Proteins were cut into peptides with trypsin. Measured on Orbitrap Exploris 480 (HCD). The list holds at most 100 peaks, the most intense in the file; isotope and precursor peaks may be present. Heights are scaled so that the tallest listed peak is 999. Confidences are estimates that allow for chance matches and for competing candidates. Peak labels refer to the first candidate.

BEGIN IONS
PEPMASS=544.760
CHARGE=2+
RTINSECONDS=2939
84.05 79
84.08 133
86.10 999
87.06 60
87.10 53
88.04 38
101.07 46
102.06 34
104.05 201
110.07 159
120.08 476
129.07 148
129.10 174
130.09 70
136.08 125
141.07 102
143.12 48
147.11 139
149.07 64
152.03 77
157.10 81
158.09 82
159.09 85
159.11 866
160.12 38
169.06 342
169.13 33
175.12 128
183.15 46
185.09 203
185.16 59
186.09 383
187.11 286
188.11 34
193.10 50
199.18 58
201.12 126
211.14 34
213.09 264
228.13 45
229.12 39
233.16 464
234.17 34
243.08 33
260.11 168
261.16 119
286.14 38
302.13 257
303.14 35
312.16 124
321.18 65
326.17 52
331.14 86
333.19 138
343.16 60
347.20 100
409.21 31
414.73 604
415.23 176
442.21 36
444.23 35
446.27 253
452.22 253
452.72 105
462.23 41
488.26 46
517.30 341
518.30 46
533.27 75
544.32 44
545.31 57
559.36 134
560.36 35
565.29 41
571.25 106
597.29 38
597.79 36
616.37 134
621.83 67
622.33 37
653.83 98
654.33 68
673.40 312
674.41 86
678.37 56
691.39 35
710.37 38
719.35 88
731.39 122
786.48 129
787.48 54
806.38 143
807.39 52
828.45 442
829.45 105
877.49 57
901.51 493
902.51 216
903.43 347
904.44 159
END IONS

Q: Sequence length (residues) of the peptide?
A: Its length is 9 residues.

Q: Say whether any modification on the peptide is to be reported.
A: No modifications to list.

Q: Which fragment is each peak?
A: 84.05 [imm(E-H2O)], 84.08 [imm(K-NH3)], 101.07 [imm(Q)], 102.06 [imm(E)], 129.10 [y1-H2O], 130.09 [y1-NH3], 147.11 [y1], 158.09 [a2], 159.09 [imm(W)], 169.06 [b2-NH3], 186.09 [b2], 333.19 [y2], 444.23 [y3-H2O], 452.22 [y7²⁺], 452.72 [y7²⁺+i], 462.23 [y3], 533.27 [y4], 719.35 [y5], 806.38 [y6], 807.39 [y6+i], 903.43 [y7], 904.44 [y7+i]

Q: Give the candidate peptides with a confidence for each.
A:
* GQPSWAEWK (very strong, 99%)

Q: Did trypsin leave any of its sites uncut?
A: No missed sites.

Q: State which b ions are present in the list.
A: b2.

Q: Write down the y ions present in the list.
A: y1, y2, y3, y4, y5, y6 and y7.